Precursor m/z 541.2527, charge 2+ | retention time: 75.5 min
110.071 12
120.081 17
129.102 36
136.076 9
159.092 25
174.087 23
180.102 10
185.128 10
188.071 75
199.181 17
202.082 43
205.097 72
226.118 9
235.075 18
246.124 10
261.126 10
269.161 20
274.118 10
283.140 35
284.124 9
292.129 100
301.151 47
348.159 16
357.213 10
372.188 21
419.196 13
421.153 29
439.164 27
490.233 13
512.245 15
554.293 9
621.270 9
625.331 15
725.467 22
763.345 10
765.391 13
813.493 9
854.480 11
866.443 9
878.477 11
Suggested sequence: NSVAASLM(ox)SW
Estimated confidence: 99%
Could also be: -
Chemical formula: C46H72N12O16S
Calculated monoisotopic mass: 1080.4910 Da
Share of listed intensity explained: 62%
Bonds covered: 6 of 9
Protein: Interferon alpha-inducible protein 6 (IFI6, P09912)
Residues: 69-78
Species: Homo sapiens
Neutral mass: 1080.491 Da
Peak assignments:
159.092  immonium W
174.087  a2
202.082  b2
205.097  y1
235.075  internal M(ox)S
261.126  internal LM(ox)
274.118  y2-H2O
283.140  b3-H2O
284.124  b3-NH3
292.129  y2
301.151  b3
348.159  internal SLM(ox)
372.188  b4
419.196  internal ASLM(ox)
421.153  y3-H2O
439.164  y3
512.245  b6-H2O
621.270  y5-H2O
625.331  b7-H2O
763.345  y7-H2O

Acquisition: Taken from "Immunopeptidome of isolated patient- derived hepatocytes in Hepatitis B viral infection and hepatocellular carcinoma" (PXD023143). The sample material stems from Homo sapiens. Sample conditions: extract: HLA-I bound peptides (immunoprecipitation). The workflow contained no protease digestion step. Fragmentation: HCD; instrument: Orbitrap Fusion Lumos.